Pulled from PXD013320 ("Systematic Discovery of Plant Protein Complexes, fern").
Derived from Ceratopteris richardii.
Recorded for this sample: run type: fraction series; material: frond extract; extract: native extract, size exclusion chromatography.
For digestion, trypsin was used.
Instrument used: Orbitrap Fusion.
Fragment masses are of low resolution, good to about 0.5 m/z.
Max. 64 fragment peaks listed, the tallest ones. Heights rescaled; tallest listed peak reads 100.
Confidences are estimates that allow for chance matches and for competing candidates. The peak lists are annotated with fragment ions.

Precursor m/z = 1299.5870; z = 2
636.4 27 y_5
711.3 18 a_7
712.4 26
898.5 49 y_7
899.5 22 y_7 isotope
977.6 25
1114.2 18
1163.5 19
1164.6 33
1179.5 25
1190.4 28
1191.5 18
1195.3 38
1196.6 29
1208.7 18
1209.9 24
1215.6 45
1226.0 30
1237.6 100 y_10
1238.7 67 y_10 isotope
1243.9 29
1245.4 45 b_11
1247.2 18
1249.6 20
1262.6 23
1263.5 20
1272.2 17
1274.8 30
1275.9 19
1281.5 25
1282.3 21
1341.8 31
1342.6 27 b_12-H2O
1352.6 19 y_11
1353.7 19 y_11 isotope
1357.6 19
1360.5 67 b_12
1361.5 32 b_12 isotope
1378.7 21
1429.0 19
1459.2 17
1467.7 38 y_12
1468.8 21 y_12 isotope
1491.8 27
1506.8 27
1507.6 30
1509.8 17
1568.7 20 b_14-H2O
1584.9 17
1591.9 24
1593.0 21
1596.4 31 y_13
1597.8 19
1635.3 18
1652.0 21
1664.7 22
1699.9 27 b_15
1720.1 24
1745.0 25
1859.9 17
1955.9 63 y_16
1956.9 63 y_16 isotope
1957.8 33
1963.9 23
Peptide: APMIDNPDFEDDPEIYVFDNLK with an M+1 precursor
Assignment confidence: 55%
Could also be: APMIDNPDFEDDPEIYVFDN(+0.98)LK, probability 25%; something else, probability 20%
Measured neutral mass: 2597.159 Da (M+1 peak)